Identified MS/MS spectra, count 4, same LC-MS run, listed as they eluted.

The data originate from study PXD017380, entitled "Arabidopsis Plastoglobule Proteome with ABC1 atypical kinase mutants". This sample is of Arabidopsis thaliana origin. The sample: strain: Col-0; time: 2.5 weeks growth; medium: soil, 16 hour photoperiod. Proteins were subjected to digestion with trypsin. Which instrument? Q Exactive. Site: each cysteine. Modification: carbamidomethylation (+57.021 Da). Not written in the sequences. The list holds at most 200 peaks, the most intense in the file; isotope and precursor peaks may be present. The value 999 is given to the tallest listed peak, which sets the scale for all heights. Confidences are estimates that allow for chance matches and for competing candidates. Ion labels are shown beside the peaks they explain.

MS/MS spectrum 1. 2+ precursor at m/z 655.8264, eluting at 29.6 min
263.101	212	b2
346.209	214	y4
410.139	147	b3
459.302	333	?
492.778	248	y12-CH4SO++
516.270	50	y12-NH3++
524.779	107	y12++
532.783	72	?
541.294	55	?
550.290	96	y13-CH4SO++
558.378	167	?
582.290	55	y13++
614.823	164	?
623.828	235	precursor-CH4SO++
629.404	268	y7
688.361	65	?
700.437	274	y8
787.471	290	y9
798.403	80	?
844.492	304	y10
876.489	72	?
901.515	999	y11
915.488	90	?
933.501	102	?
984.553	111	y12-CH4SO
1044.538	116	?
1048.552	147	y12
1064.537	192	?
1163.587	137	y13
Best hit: FDM(+15.99)GGSAAVLGAAK
Assignment confidence: very high
Runners-up: none
Theoretical neutral mass: 1309.6336 Da
Bonds covered: 8 of 13
Stretches of unproven order: A8-L10, G11-K14

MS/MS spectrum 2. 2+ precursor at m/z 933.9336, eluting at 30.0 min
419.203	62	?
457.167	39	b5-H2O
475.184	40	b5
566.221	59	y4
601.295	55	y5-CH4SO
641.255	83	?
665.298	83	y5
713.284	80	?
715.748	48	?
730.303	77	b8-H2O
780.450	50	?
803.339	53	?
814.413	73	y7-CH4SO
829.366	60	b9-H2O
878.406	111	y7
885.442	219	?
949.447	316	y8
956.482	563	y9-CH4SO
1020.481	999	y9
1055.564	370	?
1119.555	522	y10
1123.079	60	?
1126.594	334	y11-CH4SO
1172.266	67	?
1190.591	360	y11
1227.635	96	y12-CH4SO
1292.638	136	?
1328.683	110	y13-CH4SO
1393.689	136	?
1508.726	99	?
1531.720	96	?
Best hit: GTNSDTTAVAANVVM(+15.99)DER
Assignment confidence: high
Runners-up: none
Theoretical neutral mass: 1865.8425 Da
Bonds covered: 8 of 17
Stretches of unproven order: G1-D5, N12-V13, M15-R18

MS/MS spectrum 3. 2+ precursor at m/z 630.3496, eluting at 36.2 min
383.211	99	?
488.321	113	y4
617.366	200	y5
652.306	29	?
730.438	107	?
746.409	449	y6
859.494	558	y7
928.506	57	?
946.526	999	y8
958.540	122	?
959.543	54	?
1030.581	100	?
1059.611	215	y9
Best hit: EAISLEESLIR
Assignment confidence: very high
Runners-up: none
Theoretical neutral mass: 1258.6769 Da
Bonds covered: 6 of 10
Stretches of unproven order: E1-A2, S8-R11

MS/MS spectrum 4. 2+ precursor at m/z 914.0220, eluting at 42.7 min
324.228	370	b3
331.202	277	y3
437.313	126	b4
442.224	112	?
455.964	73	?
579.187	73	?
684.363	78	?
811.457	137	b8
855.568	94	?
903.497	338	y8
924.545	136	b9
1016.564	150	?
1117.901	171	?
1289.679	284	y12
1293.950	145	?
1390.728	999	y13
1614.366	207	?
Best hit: LPLITTGDLPSFLQPSK
Assignment confidence: high
Runners-up: none
Theoretical neutral mass: 1826.0190 Da
Bonds covered: 6 of 16
Stretches of unproven order: L1-L3, T6-D8, P10-Q14, P15-K17